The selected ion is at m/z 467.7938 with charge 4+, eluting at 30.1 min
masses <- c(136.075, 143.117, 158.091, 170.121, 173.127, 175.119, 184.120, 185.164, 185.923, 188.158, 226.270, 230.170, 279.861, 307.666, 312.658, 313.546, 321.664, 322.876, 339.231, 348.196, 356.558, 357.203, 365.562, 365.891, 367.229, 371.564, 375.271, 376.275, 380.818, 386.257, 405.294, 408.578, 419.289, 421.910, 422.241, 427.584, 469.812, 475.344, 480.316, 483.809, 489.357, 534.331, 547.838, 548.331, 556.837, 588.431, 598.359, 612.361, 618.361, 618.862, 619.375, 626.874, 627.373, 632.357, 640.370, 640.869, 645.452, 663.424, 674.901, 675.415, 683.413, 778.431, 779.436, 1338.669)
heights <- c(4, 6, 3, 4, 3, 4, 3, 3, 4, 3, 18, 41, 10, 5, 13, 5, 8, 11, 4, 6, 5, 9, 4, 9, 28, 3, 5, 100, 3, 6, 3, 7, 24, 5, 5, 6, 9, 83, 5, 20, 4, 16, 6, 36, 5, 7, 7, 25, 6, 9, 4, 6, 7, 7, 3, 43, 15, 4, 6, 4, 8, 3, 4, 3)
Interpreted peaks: {"y1 +K(tmt)": 376.275, "y2 +V": 475.344, "y3 +L": 588.431, "y4 +G": 645.452, "b1 +(tmt)-H": 367.229, "b1(2+)": 184.120, "b2 +L": 480.316, "b3(2+) +K(tmt)": 419.289, "b3(3+)": 279.861, "b4(2+) +E": 483.809, "b4(3+)": 322.876, "b5(2+) +E": 548.331, "b5(3+)": 365.891, "b6(2+) +Q": 612.361, "b6(3+)": 408.578, "b7(2+) +G": 640.869, "b7(3+)": 427.584, "b7-17(2+)": 632.357, "a1": 339.231, "cleaved tag": 230.170}
Possible sequences:
  (tmt)-HLK(tmt)EEQGLVK(tmt), probability 99%
Modifications: a TMT 6/10/11-plex tag on the N-terminus, a TMT 6/10/11-plex tag on K3 and a TMT 6/10/11-plex tag on K10
Elemental formula: C76[13C]12H149N18[15N]3O22
Theoretical neutral mass: 1867.1500 Da
Intensity explained: 66%
Bonds covered: 9 of 9
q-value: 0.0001
Source protein: rRNA-processing protein UTP23 homolog (UTP23, Q9BRU9)
Protein positions: 177-186
Taxon: Homo sapiens
Precursor neutral mass: 1867.146 Da

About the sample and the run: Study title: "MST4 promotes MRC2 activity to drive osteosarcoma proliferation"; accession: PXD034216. organism=Homo sapiens. Experimental condition: strain: SaOS-2; material: osteosarcoma cells; tmt mix: MST4 overexpression and empty vector control, three replicates each. enzyme=trypsin. Fragmentation by HCD; spectra measured on Orbitrap Fusion.